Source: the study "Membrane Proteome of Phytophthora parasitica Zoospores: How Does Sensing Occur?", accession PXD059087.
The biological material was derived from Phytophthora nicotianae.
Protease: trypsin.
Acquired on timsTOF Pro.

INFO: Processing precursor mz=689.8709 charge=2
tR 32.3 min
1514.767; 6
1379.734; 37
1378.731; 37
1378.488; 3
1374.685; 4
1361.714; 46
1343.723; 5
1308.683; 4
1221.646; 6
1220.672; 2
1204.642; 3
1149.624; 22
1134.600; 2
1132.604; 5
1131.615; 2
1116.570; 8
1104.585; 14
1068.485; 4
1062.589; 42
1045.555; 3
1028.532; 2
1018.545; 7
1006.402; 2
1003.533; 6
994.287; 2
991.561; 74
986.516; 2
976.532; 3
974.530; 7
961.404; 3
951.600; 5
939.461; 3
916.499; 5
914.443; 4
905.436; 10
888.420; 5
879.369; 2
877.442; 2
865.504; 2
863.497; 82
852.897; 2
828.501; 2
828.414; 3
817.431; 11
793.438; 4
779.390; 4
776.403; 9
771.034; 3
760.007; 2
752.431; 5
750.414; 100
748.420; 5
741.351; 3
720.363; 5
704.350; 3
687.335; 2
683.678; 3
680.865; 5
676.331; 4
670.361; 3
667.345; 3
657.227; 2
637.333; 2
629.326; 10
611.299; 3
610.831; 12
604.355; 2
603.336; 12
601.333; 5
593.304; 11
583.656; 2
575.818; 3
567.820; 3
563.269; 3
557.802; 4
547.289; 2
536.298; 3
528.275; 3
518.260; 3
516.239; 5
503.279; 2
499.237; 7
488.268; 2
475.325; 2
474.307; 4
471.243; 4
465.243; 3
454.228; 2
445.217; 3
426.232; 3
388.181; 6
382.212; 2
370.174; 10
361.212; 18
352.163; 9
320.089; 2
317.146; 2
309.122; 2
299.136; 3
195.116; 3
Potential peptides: {"ASASAQLFEIVSR": "99%"}
Chemical formula: C60H99N17O20
Theoretical neutral mass: 1377.7252 Da
Explained intensity: 62%
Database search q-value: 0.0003
Neutral mass: 1377.727 Da
Assignments: 299.136 (b4-H2O) | 317.146 (b4) | 370.174 (b5-H2O) | 388.181 (b5) | 474.307 (y4) | 516.239 (b6) | 518.260 (int. QLFE) | 601.333 (a7) | 603.336 (y5) | 610.831 (y11^2) | 629.326 (b7) | 680.865 (prec-H2O^2) | 750.414 (y6) | 776.403 (b8) | 863.497 (y7) | 877.442 (a9) | 888.420 (b9-NH3) | 905.436 (b9) | 974.530 (y8-NH3) | 991.561 (y8) | 1045.555 (y9-NH3) | 1062.589 (y9) | 1131.615 (y10-H2O) | 1132.604 (y10-NH3) | 1149.624 (y10) | 1204.642 (b12) | 1220.672 (y11) | 1378.731 (prec) | 1379.734 (prec iso1)
Likely interfering peptide: YITSVLNSWAAR (2+), giving 704.350 (y6) | 817.431 (y7) | 916.499 (y8) | 1003.533 (y9) | 1104.585 (y10)